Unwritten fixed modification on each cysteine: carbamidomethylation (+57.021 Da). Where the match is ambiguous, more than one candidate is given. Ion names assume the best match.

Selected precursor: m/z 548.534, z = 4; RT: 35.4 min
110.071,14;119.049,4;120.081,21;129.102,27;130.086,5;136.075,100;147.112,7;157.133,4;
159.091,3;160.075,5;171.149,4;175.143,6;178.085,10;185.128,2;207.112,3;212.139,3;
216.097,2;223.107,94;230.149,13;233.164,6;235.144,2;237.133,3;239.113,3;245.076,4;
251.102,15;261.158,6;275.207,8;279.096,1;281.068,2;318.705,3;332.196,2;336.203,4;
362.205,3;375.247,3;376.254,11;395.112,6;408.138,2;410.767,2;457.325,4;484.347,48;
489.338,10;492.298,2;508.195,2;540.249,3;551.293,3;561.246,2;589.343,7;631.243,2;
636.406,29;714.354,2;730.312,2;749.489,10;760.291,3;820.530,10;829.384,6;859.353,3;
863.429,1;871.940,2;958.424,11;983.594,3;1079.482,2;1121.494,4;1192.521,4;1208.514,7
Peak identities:
147.112,y1 +K
275.207,y2 +K
376.254,y3 +T
489.338,y4 +L
636.406,y5 +F
318.705,y5(2+)
749.489,y6 +I
375.247,y6(2+)
820.530,y7 +A
410.767,y7(2+)
983.594,y8 +Y
492.298,y8(2+)
871.940,y14(2+)
251.102,b2 +SY
1079.482,b9
540.249,b9(2+)
1208.514,b10 +E
129.102,y1-18
130.086,y1-17
863.429,y14-17(2+)
223.107,a2
157.133,internal AI-28
185.128,internal AI
212.139,internal TK-18
216.097,internal TN
230.149,internal TK
233.164,internal IF-28
237.133,internal VH
239.113,internal HT
245.076,internal DE
261.158,internal IF
279.096,internal YD
332.196,internal AIF
336.203,internal VVH
362.205,internal YVV
408.138,internal YDE
110.071,imm H
120.081,imm F
136.075,imm Y
Rank 1: SYVVHTNYDEYAIFLTKK
P(correct): 99%
Other contenders: none
Cleavages seen: 11 of 17 | Observed mass: 2190.107 Da | Residues the ladder does not order: S1-Y2, H5-D9

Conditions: Species sampled: Homo sapiens. Conditions of this sample: material: urine; clinical group: healthy; extract: protein fraction (ultrafiltration retentate, digested); fraction: fraction 7-9; method: LC-MS/MS, Q Exactive. Acquired with HCD fragmentation.